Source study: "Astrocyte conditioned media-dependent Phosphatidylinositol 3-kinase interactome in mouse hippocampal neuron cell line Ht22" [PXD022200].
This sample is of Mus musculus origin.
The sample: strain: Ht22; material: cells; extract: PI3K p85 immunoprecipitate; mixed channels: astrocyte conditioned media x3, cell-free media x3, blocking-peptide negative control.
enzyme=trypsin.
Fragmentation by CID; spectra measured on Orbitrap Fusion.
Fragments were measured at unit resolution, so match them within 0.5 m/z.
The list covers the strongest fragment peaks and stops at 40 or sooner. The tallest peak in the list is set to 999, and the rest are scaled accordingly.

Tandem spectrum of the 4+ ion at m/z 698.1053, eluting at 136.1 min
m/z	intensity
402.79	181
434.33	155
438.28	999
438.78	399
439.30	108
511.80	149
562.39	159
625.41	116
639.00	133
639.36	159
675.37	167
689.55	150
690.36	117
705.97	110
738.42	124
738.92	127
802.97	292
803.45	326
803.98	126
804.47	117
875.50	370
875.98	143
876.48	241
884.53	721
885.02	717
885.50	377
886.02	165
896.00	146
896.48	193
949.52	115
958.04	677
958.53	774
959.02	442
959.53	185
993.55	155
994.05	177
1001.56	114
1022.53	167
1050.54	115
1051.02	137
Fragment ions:
y5	675.37
y10²⁺	625.41
y12²⁺	738.42
y13²⁺	802.97
y14²⁺	884.53
y15²⁺	958.04
y15³⁺	639.36
y16²⁺	993.55
y17²⁺	1050.54
b1	434.33
b2	562.39
b5	875.50
b5²⁺	438.28
b6	1022.53
b12²⁺	896.00
b14²⁺	1001.56
Best match: [+304.2054]-EQQNAFYEILHLPNLNEEQR
Match probability: 99%
Other contenders: none close
Mods: an iTRAQ 8-plex tag on the N-terminus; Chemical formula: C116[13C]7H189N34[15N]O39; Calculated monoisotopic mass: 2788.4087 Da; Error: -6.0 ppm; Backbone bonds with an ion: 12 of 19; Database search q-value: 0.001; Measured neutral mass: 2788.392 Da; Residues whose order the peaks leave open: H11-L12, P13-N14, N16-R20